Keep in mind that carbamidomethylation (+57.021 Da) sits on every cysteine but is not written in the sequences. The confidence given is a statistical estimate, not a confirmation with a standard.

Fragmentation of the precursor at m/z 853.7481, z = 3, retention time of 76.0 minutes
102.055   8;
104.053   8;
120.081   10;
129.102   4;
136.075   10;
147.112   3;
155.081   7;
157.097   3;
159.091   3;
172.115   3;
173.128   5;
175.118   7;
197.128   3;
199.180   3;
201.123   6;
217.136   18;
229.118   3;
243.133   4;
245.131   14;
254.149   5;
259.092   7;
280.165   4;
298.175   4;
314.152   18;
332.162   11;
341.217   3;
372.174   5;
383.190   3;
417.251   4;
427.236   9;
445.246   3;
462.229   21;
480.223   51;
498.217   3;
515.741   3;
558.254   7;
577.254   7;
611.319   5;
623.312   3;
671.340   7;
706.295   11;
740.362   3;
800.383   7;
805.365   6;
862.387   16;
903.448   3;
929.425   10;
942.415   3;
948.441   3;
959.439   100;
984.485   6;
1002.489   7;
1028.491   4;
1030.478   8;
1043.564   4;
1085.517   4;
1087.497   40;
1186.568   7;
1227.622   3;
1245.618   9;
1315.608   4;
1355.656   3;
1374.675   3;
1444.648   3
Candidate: MLSLPSLMEIEEIGGPGVEDGTER
ID confidence: 99%
Modifications: none
Elemental formula: C108H179N27O40S2
Precursor error: -0.8 ppm
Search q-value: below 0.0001
Neutral mass: 2558.222 Da
Order not shown by the fragments: M1-L2, P5-E9, I13-G15, G21-E23
Annotated peaks:
175.118 y1
462.229 y4
577.254 y5
706.295 y6
805.365 y7
862.387 y8
959.439 y9
480.223 y9(2+)
1186.568 y12
1315.608 y13
1444.648 y14
245.131 b2
332.162 b3
445.246 b4
1002.489 b9
942.415 y9-17
314.152 b3-18
427.236 b4-18
611.319 b6-18
984.485 b9-18
1355.656 b12-18
217.136 a2
417.251 a4
129.102 int GV-28
155.081 int GP
157.097 int GV
173.128 int LS-28
201.123 int LS
229.118 int VE
243.133 int EI
254.149 int PGV
259.092 int EE
280.165 int SLP-18
298.175 int SLP
372.174 int EIE
383.190 int PGVE
498.217 int PGVED
558.254 int PSLME
671.340 int PSLMEI
102.055 immonium E
104.053 immonium M

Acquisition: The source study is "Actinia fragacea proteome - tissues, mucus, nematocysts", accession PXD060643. Source species: Actinia fragacea. Conditions of this sample: material: nematocysts; extract: SDT buffer protein extract, trypsin digest. For digestion, trypsin was used. Which instrument? Q Exactive HF.